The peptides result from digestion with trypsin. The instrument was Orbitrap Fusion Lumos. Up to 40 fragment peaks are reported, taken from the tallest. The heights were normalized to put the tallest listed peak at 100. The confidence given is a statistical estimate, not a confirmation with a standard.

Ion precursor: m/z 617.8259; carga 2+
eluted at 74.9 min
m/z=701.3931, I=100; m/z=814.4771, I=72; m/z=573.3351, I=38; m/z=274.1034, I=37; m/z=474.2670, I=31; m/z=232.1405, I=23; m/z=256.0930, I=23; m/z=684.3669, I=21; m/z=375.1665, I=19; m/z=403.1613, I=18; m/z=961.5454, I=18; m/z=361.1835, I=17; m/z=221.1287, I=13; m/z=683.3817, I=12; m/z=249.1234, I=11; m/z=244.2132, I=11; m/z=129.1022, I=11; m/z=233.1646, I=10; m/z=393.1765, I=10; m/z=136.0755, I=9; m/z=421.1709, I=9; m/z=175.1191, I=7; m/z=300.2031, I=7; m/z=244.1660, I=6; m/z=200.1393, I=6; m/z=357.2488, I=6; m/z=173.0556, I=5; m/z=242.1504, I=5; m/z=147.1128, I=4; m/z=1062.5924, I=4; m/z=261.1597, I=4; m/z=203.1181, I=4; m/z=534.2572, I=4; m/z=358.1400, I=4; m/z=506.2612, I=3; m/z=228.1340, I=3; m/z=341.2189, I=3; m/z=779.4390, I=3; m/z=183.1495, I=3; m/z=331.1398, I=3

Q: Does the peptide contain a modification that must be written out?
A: None to report.

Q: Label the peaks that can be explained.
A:
175.1191 y1
232.1405 y2
361.1835 y3
474.2670 y4
573.3351 y5
701.3931 y6
814.4771 y7
961.5454 y8
1062.5924 y9
173.0556 b2
274.1034 b3
421.1709 b4
534.2572 b5
683.3817 y6-H2O
684.3669 y6-NH3
256.0930 b3-H2O
403.1613 b4-H2O
393.1765 a4
506.2612 a5
200.1393 QV-CO internal
221.1287 TF-CO internal
228.1340 QV internal
233.1646 FI-CO internal
242.1504 IQ internal
249.1234 TF internal
261.1597 FI internal
341.2189 IQV internal

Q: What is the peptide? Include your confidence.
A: GDTFIQVLEGR
Reliability: very strong

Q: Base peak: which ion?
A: The peak at m/z 701.3931 is y6: the last 6 residues (QVLEGR), charge 1+.